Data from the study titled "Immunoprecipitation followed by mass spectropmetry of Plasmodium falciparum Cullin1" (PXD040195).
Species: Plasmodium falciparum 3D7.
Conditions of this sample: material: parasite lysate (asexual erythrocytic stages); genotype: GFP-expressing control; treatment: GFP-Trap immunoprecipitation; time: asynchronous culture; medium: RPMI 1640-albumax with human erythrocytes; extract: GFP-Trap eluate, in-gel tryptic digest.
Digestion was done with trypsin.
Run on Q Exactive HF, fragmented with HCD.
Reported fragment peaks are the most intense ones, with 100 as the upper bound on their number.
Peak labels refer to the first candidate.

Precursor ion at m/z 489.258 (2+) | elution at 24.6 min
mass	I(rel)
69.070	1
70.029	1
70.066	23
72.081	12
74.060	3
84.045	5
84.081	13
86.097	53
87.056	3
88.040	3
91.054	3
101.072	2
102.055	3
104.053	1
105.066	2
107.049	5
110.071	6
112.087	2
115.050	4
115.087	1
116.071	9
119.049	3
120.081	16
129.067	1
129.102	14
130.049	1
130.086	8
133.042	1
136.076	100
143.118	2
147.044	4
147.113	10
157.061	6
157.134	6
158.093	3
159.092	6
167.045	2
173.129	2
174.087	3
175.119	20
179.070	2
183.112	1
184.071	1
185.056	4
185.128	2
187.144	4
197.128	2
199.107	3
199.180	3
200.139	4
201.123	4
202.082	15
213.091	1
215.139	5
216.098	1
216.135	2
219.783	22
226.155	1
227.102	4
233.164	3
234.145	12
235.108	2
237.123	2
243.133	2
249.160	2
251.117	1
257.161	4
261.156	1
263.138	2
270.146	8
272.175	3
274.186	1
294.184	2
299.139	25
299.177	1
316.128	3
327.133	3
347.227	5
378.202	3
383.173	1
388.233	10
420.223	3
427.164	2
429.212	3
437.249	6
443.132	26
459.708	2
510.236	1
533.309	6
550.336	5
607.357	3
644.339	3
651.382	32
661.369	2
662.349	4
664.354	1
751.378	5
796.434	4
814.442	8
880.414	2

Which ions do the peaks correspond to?
72.081: V immonium | 74.060: T immonium | 86.097: L/I immonium | 112.087: R-NH3 immonium | 136.076: Y immonium | 158.093: y1-NH3 | 175.119: y1 | 187.144: int(TL-CO) | 197.128: int(TL-H2O) | 215.139: int(TL) | 257.161: y2-NH3 | 263.138: int(YV) | 274.186: y2 | 299.139: a2 | 327.133: b2 | 378.202: int(YTL) | 420.223: y3-NH3 | 437.249: y3 | 533.309: y4-NH3 | 550.336: y4 | 651.382: y5 | 796.434: y6-H2O | 814.442: y6

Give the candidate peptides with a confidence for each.
1) YYTLYVR	confident

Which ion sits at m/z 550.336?
The peak at m/z 550.336 belongs to y4, i.e. the last 4 residues (LYVR), charge 1+.

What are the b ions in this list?
b2.

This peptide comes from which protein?
Cytoadherence-linked asexual protein 3.1 (CLAG3.1, O77310), residues 653 to 659; number of other genes with the same peptide: 3.

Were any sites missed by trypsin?
No.